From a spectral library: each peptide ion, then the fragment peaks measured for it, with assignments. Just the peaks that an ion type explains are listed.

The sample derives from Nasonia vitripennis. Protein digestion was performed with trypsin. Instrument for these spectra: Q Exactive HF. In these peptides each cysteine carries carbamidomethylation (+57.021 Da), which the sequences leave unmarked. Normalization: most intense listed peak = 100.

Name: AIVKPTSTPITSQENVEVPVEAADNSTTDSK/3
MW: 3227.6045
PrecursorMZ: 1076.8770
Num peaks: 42
228.170 5 internal VK
234.144 2 y2
284.196 4 b3
326.171 3 internal EVP
343.161 3 internal ENV
397.207 3 internal PVEA
450.220 2 y4
551.264 2 y5
638.297 3 y6
659.297 3 y13-NH3²⁺
667.806 14 y13²⁺
717.338 3 y14²⁺
727.406 4 b14²⁺
752.341 8 y7
780.461 3 b8-H2O
784.428 3 b15²⁺
798.472 12 b8
825.450 2 b16-NH3²⁺
833.953 9 b16²⁺
867.366 8 y8
889.952 2 b17-NH3²⁺
898.476 3 b17²⁺
938.404 9 y9
1008.609 12 b10
1109.655 6 b11
1138.484 13 y11
1196.684 3 b12
1237.545 4 y12
1316.594 4 y13-H2O
1317.587 5 y13-NH3
1324.756 4 b13
1334.605 100 y13
1433.672 14 y14
1453.790 4 b14
1544.718 3 y15-H2O
1545.700 3 y15-NH3
1562.722 15 y15
1567.831 2 b15
1661.804 3 y16
1775.837 3 y17
1795.953 4 b17
1895.021 10 b18
Reliability: confident

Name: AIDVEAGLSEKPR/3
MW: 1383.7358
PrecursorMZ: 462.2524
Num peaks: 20
102.055 5 Imm-E
157.133 100 a2
175.119 24 y1
185.128 19 b2
272.172 12 y2
300.155 11 b3
344.144 15 internal DVE
393.728 6 y7²⁺
400.267 9 y3
429.246 16 y8²⁺
484.762 15 y9-H2O²⁺
493.766 19 y9²⁺
529.314 7 y4
543.300 9 y10²⁺
600.813 25 y11²⁺
616.341 30 y5
729.430 7 y6
786.446 32 y7
857.483 27 y8
986.523 19 y9
Reliability: confident

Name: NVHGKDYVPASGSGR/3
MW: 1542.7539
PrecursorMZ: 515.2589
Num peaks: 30
110.072 9 Imm-H
136.076 7 Imm-Y
141.102 14 internal PA-CO
169.097 13 internal PA
175.119 7 y1
186.124 19 a2
195.088 2 internal HG
214.117 5 b2
307.155 8 y7-H2O²⁺
316.161 47 y7²⁺
323.182 2 a3
333.165 4 b3-H2O
351.176 8 b3
376.193 8 y4
407.694 6 b7²⁺
457.227 3 b8²⁺
463.225 36 y5
534.262 27 y6
536.286 4 b5
613.306 3 b12²⁺
614.296 3 y7-NH3
631.315 100 y7
633.312 8 b6-H2O
651.322 5 b6
772.379 3 p²⁺
786.389 4 a7
814.383 11 b7
885.462 4 a8
896.428 2 b8-NH3
913.456 14 b8
Reliability: confident

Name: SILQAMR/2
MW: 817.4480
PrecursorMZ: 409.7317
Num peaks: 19
60.045 2 a1
84.045 4 Imm-Q-NH3
86.097 100 Imm-L/I
101.071 2 Imm-Q
158.092 3 y1-NH3
173.128 83 a2
175.119 15 y1
199.180 22 internal IL-CO
201.123 23 b2
227.174 5 internal IL
242.149 5 internal LQ
289.134 2 y2-NH3
306.158 2 y2
309.671 3 y5²⁺
313.186 2 internal LQA
377.196 15 y3
488.223 4 y4-NH3
505.254 16 y4
618.338 27 y5
Reliability: confident

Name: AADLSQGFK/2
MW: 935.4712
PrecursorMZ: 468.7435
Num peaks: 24
84.045 6 Imm-Q-NH3
84.081 21 Imm-K-NH3
86.097 77 Imm-L/I
115.087 100 a2
120.081 40 Imm-F
129.102 60 y1-H2O
130.086 9 y1-NH3
143.081 77 b2
147.112 18 y1
159.076 3 internal AD-CO
173.128 3 internal LS-CO
187.071 3 internal AD
201.123 21 internal LS
229.118 7 internal DL
258.108 33 b3
273.118 3 internal SQG
294.179 8 y2
351.203 16 y3
462.238 3 y4-NH3
479.261 10 y4
566.293 44 y5
679.375 23 y6
794.402 41 y7
865.436 7 y8
Reliability: confident